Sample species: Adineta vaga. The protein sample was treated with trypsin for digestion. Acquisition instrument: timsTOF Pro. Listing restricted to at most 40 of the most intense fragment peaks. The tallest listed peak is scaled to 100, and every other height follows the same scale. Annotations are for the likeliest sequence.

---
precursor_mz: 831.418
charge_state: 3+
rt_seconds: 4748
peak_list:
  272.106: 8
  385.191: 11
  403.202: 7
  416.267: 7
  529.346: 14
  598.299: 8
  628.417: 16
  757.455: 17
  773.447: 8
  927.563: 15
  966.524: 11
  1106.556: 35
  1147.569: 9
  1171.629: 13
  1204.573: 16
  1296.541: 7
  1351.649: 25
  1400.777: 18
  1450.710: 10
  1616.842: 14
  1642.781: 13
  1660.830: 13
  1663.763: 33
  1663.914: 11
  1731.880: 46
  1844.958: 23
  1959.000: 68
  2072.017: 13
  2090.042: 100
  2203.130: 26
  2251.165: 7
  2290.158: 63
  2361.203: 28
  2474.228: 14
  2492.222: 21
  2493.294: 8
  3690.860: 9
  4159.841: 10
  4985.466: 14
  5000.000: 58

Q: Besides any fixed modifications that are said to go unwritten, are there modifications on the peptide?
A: No reportable modification.

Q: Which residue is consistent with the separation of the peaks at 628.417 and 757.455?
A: The residue matching the gap of 129.038 is glutamate (E), residue mass 129.043.

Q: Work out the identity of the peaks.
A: 272.106: b3-H2O+; 385.191: b4-H2O+; 403.202: b4+; 529.346: y4+; 628.417: y5+; 757.455: y6+; 927.563: y8+; 1171.629: y10+; 1400.777: y12+; 1844.958: y16+; 1959.000: y17+; 2072.017: y18-H2O+; 2090.042: y18+; 2203.130: y19+; 2290.158: y20+; 2361.203: y21+; 2492.222: precursor+

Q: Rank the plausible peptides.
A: MASLMNVDTETKEDGIEVILQR
Probability: 99%

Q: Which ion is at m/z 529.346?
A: Peak at m/z 529.346, assigned y4+: the last 4 residues (ILQR), charge 1+.

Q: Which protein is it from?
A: Tubulin--tyrosine ligase-like protein 12 SET-like domain-containing protein (XAT740_LOCUS18240, A0A814P0F3, Adineta ricciae), residues 116 to 137.